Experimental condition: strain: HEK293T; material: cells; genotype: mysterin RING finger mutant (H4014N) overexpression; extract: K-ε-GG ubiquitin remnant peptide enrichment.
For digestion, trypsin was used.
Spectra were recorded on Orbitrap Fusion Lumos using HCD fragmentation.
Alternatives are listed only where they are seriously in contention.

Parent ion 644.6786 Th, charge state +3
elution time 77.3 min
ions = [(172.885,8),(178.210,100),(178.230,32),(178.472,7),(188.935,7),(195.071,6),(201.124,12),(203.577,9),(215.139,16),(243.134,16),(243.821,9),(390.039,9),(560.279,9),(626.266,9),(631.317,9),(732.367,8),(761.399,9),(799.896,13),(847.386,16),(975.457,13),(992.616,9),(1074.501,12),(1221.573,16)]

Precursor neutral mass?
Applying (m/z − 1.00728) × 3 yields 1931.014 Da.

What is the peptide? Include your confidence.
IELLK[+114.0429]FVQSEAQQER (confidence 99%)

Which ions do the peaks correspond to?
{"y(7)": 847.386, "y(10)": 1221.573, "a(2)": 215.139, "b(2)": 243.134, "y(8)": 975.457, "y(9)": 1074.501, "y(5)": 631.317, "y(4)": 560.279, "y(11)^2": 732.367}